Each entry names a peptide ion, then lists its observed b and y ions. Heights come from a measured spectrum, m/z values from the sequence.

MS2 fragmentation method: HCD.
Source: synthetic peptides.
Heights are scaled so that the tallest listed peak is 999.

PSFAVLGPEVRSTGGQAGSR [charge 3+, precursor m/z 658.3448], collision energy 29
MZ=175.119|INT=23 [y1]
MZ=185.092|INT=172 [b2]
MZ=332.160|INT=154 [b3]
MZ=390.210|INT=9 [y4]
MZ=403.198|INT=316 [b4]
MZ=488.750|INT=10 [y10++]
MZ=502.266|INT=198 [b5]
MZ=538.284|INT=119 [y11++]
MZ=575.290|INT=4 [y6]
MZ=602.805|INT=4 [y12++]
MZ=615.350|INT=86 [b6]
MZ=632.311|INT=16 [y7]
MZ=651.331|INT=266 [y13++]
MZ=672.372|INT=18 [b7]
MZ=679.842|INT=999 [y14++]
MZ=728.383|INT=18 [b15++]
MZ=733.359|INT=7 [y8]
MZ=736.384|INT=860 [y15++]
MZ=785.918|INT=411 [y16++]
MZ=820.391|INT=12 [y9]
MZ=821.437|INT=361 [y17++]
MZ=894.971|INT=337 [y18++]
MZ=898.467|INT=7 [b9]
MZ=938.487|INT=280 [y19++]

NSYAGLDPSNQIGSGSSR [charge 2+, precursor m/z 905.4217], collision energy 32
MZ=175.119|INT=49 [y1]
MZ=202.082|INT=105 [b2]
MZ=262.151|INT=17 [y2]
MZ=365.146|INT=277 [b3]
MZ=406.204|INT=41 [y4]
MZ=436.183|INT=47 [b4]
MZ=493.237|INT=36 [y5]
MZ=545.268|INT=61 [y11++]
MZ=550.258|INT=195 [y6]
MZ=602.781|INT=17 [y12++]
MZ=606.288|INT=20 [b6]
MZ=663.342|INT=74 [y7]
MZ=721.315|INT=24 [b7]
MZ=723.353|INT=10 [y15++]
MZ=791.401|INT=57 [y8]
MZ=905.444|INT=524 [y9]
MZ=992.476|INT=46 [y10]
MZ=1089.528|INT=999 [y11]
MZ=1204.555|INT=261 [y12]
MZ=1317.639|INT=44 [y13]
MZ=1374.661|INT=185 [y14]
MZ=1445.698|INT=115 [y15]
MZ=1608.761|INT=18 [y16]

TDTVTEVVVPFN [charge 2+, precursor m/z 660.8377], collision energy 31
MZ=133.061|INT=185 [y1]
MZ=217.082|INT=52 [b2]
MZ=280.129|INT=262 [y2]
MZ=318.130|INT=70 [b3]
MZ=377.182|INT=999 [y3]
MZ=417.198|INT=64 [b4]
MZ=476.250|INT=173 [y4]
MZ=647.288|INT=130 [b6]
MZ=746.357|INT=153 [b7]
MZ=845.425|INT=134 [b8]